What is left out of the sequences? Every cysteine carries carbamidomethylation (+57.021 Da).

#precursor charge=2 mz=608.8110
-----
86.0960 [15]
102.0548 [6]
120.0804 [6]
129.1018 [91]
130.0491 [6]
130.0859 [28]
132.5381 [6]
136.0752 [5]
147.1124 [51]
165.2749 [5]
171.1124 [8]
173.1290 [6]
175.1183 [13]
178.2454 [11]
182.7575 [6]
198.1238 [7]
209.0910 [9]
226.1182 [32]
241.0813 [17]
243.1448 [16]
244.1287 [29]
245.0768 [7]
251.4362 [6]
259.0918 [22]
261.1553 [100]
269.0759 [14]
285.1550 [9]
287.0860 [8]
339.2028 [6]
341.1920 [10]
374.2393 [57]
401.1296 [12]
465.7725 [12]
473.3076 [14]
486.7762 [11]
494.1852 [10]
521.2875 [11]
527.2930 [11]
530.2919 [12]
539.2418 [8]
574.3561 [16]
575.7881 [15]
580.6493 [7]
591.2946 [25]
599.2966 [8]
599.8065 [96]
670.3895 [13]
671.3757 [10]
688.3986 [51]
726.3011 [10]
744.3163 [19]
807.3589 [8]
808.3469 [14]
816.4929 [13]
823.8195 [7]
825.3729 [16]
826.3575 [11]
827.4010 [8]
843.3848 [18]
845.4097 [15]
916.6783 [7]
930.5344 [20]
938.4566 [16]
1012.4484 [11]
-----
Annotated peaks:
147.11,y1 +K
261.16,y2 +N
374.24,y3 +I
473.31,y4 +V
574.36,y5 +T
688.40,y6 +N
816.49,y7 +K
930.53,y8 +N
465.77,y8(2+)
530.29,y9(2+) +E
287.09,b2 +(ac)-DE
401.13,b3 +N
744.32,b6 +KNT
843.38,b7 +V
129.10,y1-H2O
130.09,y1-NH3
243.14,y2-H2O
244.13,y2-NH3
670.39,y6-H2O
671.38,y6-NH3
521.29,y9-H2O(2+)
269.08,b2-H2O
726.30,b6-H2O
825.37,b7-H2O
826.36,b7-NH3
938.46,b8-H2O
130.05,a1
259.09,a2
599.81,prec-H2O(2+)
86.10,imm L/I
102.05,imm E
Sequence: (ac)-DENKNTVINK, 90%
PTMs: acetylation on the N-terminus; Elemental formula: C50H85N15O20; Precursor error: -1.7 ppm; Neutral mass: 1215.607 Da; Order taken from the database: none

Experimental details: The sample analysed here came from Prevotella intermedia ATCC 25611 = DSM 20706. Prevotella intermedia was fractionated into membrane, soluble, detergent-extracted inner membrane and outer membrane vesicle samples to characterise its O-glycoproteome. Some membrane and vesicle samples were partially deglycosylated with trifluoromethanesulfonic acid. Proteins were separated by SDS-PAGE into 12 gel segments, digested and analysed by LC-MS/MS. The sample: strain: ATCC 25611. The protein sample was treated with trypsin for digestion. Acquisition instrument: Orbitrap Fusion Lumos.